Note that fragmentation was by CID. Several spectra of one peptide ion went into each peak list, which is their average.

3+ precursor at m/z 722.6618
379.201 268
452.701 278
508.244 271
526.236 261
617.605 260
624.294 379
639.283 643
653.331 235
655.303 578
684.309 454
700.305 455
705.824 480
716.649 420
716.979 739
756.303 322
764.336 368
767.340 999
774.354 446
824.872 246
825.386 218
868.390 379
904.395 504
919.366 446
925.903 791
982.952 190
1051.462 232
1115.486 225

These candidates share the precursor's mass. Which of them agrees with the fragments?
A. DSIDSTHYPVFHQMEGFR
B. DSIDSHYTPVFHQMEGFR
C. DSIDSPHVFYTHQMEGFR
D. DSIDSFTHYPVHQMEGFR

Best fit: A
Count the b and y ions that match: 19 for A, 16 for B, 11 for C and 11 for D.

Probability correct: 0.99
Fragment annotation: 379.201 y3; 508.244 y4; 639.283 y5; 767.340 y6; 904.395 y7; 452.701 y7 2+; 1051.462 y8; 526.236 y8 2+; 624.294 y10 2+; 705.824 y11 2+; 774.354 y12 2+; 824.872 y13 2+; 868.390 y14 2+; 925.903 y15 2+; 617.605 y15 3+; 655.303 y16 3+; 684.309 y17 3+; 756.303 b7; 919.366 b8; 1115.486 b10; 700.305 b12 2+; 764.336 b13 2+; 716.649 prec-H2O 3+; 716.979 prec-NH3 3+; 825.386 y13 2+ 13C